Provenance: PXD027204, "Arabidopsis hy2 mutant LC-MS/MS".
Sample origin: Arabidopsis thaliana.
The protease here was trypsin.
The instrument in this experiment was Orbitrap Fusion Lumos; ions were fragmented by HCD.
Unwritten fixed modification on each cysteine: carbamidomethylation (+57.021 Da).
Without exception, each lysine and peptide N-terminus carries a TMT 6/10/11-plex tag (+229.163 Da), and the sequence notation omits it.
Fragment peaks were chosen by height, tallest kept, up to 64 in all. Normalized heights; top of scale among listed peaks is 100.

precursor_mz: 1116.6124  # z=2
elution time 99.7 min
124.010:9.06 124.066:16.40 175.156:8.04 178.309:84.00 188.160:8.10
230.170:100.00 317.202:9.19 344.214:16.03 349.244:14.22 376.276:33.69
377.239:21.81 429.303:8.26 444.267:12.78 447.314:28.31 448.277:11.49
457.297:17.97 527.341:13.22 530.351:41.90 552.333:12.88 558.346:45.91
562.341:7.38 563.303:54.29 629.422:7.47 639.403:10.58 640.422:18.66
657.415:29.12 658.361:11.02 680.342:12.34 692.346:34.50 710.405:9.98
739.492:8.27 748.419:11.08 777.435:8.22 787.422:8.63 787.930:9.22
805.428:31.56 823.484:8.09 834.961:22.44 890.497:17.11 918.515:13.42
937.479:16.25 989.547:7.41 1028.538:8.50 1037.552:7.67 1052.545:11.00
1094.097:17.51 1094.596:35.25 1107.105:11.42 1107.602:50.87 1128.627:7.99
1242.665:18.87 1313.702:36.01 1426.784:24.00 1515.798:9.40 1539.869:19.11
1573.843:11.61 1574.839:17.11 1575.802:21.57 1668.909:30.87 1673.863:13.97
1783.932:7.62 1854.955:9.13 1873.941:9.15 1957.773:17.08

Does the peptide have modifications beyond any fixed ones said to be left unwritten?
No, none to report.

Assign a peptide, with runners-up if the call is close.
NLTVPELTQQMWDAK 99%

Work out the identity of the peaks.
[(230.170, "whole tag"), (344.214, "b1"), (376.276, "y1"), (429.303, "a2"), (447.314, "y2"), (457.297, "b2"), (530.351, "a3"), (558.346, "b3"), (562.341, "y3"), (629.422, "a4"), (639.403, "b4-H2O"), (657.415, "b4"), (748.419, "y4"), (1107.602, "prec-H2O++"), (1575.802, "y11")]